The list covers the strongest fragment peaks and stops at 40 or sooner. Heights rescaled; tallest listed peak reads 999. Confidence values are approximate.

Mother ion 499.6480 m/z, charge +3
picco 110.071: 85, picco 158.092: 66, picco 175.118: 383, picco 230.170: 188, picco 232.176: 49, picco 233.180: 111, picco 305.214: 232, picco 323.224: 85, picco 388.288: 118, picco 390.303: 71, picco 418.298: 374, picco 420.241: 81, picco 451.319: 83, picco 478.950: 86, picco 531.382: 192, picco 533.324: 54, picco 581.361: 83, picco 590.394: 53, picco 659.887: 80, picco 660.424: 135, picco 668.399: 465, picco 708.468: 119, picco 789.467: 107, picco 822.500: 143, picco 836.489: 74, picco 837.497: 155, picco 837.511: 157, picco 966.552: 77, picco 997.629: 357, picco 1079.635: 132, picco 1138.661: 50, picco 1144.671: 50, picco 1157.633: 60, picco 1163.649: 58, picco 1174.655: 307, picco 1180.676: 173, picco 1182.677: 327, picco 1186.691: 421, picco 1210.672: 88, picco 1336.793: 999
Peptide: [+304.2071]-LIEETK[+304.2071]R
Confidence in the match: very strong
Competing matches: none close
PTMs: a TMTpro tag on the N-terminus and a TMTpro tag on K6; Formula: C54[13C]14H119N13[15N]4O19; Organism: Mus musculus; Measured neutral mass: 1495.922 Da
Matched peaks:
175.118	y1
418.298	b1
305.214	whole tag
531.382	b2
837.511	y4
660.424	b3
1079.635	y6
708.468	y3
789.467	b4
966.552	y5
390.303	a1
158.092	y1-NH3
590.394	y2-NH3

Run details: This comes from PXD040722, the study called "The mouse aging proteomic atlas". Sample source (organism): Mus musculus. Recorded for this sample: strain: C57BL/6J; genotype: wild type; mixed in run: ages 6, 15, 24 and 30 months. The protease used was trypsin. Instrument used: Orbitrap Fusion Lumos.